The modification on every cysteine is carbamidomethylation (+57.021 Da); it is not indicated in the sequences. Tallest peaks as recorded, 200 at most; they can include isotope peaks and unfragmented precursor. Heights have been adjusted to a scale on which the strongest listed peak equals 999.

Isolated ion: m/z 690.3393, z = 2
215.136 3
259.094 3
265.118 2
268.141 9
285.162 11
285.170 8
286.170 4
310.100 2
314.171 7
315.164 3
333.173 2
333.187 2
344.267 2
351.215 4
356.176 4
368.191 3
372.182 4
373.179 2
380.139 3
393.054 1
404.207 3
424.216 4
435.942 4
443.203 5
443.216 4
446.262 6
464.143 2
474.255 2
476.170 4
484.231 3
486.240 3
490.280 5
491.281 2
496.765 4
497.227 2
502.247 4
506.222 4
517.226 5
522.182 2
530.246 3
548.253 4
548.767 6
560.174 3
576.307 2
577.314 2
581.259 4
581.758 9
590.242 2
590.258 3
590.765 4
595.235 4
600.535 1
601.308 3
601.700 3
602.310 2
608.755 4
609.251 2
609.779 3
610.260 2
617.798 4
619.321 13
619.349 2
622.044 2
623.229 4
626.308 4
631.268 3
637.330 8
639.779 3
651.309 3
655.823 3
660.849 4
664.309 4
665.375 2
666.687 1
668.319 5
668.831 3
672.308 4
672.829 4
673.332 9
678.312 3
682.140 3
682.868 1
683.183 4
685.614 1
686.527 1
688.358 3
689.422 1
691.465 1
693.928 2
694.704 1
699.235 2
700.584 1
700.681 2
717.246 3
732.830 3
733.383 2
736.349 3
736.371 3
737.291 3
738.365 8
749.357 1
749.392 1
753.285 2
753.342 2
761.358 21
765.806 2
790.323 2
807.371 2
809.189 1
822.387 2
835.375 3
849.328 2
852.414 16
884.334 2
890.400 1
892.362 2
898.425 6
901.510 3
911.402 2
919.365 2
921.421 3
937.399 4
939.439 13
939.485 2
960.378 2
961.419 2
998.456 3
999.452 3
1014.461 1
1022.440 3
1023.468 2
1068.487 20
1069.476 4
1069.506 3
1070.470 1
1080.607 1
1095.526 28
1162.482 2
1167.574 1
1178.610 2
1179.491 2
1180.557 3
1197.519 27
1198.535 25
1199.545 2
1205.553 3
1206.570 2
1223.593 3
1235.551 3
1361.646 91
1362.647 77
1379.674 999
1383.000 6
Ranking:
1. QRPTYDEMLAR - 0.60
Labelled peaks: 268.141 (b2-NH3) | 285.162 (b2) | 372.182 (b6-H2O 2+) | 490.280 (y4) | 491.281 (y4 13C) | 548.253 (y9 2+) | 601.308 (y5-H2O) | 602.310 (y5-H2O 13C) | 617.798 (y10-NH3 2+) | 619.321 (y5) | 626.308 (y10 2+) | 761.358 (b6) | 890.400 (b7) | 998.456 (y8) | 999.452 (y8 13C) | 1095.526 (y9) | 1205.553 (b10) | 1379.674 (precursor)
Likely interfering peptide: ALEESNYELEGK/2 at m/z 691.33, with 314.171 (b3) | 443.216 (b4) | 446.262 (y4) | 530.246 (b5) | 738.365 (y6) | 852.414 (y7) | 939.439 (y8) | 1068.487 (y9)

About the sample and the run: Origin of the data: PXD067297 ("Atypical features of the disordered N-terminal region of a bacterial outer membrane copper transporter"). The specimen is from Caulobacter vibrioides NA1000. Periplasmic/OM extraction with Zwittergent, FASP digestion with trypsin or trypsin/Glu-C, nanoElute C18 column, timsTOF Pro PASEF, Mascot search. The sample: strain: NA1000; medium: PYE. Protein cleavage by trypsin. MS used: timsTOF Pro.